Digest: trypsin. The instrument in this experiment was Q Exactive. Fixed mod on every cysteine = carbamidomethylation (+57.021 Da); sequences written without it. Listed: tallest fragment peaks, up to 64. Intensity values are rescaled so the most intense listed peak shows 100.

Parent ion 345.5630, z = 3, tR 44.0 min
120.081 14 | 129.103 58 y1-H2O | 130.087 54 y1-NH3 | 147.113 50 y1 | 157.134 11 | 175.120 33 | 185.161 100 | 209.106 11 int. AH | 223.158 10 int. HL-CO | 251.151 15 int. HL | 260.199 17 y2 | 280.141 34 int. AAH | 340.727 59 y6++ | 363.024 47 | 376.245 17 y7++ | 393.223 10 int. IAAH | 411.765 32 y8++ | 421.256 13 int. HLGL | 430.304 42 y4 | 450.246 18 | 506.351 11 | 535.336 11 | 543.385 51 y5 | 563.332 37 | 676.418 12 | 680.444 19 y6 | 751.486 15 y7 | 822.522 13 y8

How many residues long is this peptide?
Peptide length = 10 residues.

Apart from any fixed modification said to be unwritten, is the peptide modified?
None to report.

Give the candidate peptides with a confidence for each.
VIAAHLGLLK
Assignment confidence: near certain

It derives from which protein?
Endonuclease/exonuclease/phosphatase family protein (BruAb2_0999, Q576Q6), residues 154 to 163.

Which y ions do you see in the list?
y1, y2, y4, y5, y6, y7 and y8.

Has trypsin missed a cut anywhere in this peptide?
Zero missed sites.

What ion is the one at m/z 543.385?
The peak at m/z 543.385 is assigned to y5, which represents the last 5 residues (LGLLK), charge 1+.